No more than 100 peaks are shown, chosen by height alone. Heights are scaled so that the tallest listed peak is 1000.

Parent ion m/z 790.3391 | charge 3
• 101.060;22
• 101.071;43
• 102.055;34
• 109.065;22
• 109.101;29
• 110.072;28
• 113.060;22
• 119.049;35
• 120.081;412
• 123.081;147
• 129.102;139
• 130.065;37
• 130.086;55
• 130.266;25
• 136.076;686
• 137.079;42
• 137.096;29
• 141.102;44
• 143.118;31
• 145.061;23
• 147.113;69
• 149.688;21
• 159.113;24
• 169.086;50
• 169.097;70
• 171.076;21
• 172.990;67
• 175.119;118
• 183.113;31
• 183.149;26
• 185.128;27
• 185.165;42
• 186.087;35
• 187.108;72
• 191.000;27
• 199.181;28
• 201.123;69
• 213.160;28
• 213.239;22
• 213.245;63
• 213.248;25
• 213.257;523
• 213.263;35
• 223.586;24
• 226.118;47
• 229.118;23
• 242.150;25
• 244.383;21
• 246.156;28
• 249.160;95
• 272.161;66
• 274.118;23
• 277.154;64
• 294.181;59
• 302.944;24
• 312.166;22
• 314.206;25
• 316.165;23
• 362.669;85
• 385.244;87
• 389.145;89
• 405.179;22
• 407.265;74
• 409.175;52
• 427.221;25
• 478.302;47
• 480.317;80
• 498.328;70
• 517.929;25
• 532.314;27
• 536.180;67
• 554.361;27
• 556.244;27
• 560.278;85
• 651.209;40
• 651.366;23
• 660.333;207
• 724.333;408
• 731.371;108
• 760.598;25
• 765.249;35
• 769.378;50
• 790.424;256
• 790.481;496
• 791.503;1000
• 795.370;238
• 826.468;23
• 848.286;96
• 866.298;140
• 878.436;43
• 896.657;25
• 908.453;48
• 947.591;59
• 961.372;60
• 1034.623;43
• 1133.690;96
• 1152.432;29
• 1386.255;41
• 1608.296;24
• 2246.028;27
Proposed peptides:
- [Gln->pyro-Glu]-QYNM[Oxidation]DNTLDGFYIAPAFM[Oxidation]DK	firm, 99%
Modifications: cyclisation to pyroglutamate on the N-terminus, oxidation on M4 and oxidation on M18; Chemical formula: C106H149N23O35S2; Precursor mass error: -3.1 ppm; Matched intensity: 37%; Backbone bonds with an ion: 11 of 19; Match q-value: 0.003; Order not fixed by the main ion series: Q1-N3, L8-Y12, P15-A16, M18-D19
Explained peaks: y1 +K (147.113), y3 +M[Oxidation]D (409.175), y4 +F (556.244), y6 +PA (724.333), y6²⁺ (362.669), y7 +A (795.370), y8 +I (908.453), b3 +[Gln->pyro-Glu]-QYN (389.145), b4 +M[Oxidation] (536.180), b5 +D (651.209), b6 +N (765.249), b7 +T (866.298), y1-H2O (129.102), y1-NH3 (130.086), y6-CH4SO (660.333), y7-CH4SO (731.371), b7-H2O (848.286), b8-H2O (961.372), int PAF (316.165), immonium Q (101.071), immonium F (120.081), immonium Y (136.076), immonium Y 13C (137.079)

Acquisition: The sample was prepared from Nicotiana benthamiana. The sample: material: leaf; extract: streptavidin-enriched biotinylated proteins; treatment: biotin labelling; method: Q Exactive HF, top7; pooled peak list. Digestion: trypsin. Fragment m/z values are singly charged equivalents where a charge could be assigned, and as recorded otherwise.